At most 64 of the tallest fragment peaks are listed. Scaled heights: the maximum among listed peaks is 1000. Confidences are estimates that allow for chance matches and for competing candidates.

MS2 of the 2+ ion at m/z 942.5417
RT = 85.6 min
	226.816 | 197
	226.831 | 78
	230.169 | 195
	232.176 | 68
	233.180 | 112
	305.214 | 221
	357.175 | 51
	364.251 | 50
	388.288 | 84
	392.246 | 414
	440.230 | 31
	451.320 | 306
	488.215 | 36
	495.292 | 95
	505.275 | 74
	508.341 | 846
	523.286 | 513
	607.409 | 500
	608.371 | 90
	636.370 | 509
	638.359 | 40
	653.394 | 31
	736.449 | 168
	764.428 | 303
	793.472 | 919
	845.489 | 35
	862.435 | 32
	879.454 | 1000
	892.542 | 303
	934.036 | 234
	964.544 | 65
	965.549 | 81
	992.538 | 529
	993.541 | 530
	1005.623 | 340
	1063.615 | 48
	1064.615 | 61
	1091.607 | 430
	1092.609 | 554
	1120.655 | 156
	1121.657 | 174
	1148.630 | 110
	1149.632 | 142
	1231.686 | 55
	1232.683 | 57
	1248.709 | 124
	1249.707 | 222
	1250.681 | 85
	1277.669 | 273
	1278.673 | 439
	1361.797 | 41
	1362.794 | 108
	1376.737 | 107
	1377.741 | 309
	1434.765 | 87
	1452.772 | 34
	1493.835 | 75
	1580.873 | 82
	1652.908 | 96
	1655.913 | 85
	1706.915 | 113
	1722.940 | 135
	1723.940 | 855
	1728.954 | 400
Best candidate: [TMTpro]-SMIQDLVGEVGK[TMTpro] - 0.99
PTMs: a TMTpro tag on the N-terminus and a TMTpro tag on K12
Formula: C70[13C]14H144N16[15N]4O25S
Mass error: +0.3 ppm
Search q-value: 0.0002
Peak labels:
305.21	whole tag
357.18	internal IQD
364.25	a1
392.25	b1
451.32	y1
488.22	internal MIQD
495.29	a2
505.28	b2-H2O
508.34	y2
523.29	b2
607.41	y3
608.37	a3
636.37	b3
736.45	y4
764.43	b4
793.47	y5
862.44	b5-NH3
879.45	b5
892.54	y6
964.54	a6
992.54	b6
993.54	b6+i
1005.62	y7
1063.62	a7
1064.62	a7+i
1091.61	b7
1092.61	b7+i
1120.66	y8
1121.66	y8+i
1148.63	b8
1149.63	b8+i
1231.69	y9-NH3
1232.68	y9-NH3+i
1248.71	y9
1277.67	b9
1361.80	y10
1376.74	b10

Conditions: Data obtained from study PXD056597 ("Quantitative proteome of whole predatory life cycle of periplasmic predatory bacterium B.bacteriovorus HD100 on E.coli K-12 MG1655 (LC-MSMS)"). Sample from Bdellovibrio bacteriovorus HD100. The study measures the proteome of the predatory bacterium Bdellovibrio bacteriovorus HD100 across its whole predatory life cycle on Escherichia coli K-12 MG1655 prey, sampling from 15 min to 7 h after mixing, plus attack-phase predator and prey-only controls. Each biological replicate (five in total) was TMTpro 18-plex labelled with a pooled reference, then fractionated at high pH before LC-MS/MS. Conditions of this sample: strain: HD100 and K-12 MG1655; material: cell pellet; genotype: wild type; medium: Ca/HEPES buffer. Enzyme: trypsin. The instrument in this experiment was Orbitrap Fusion Lumos.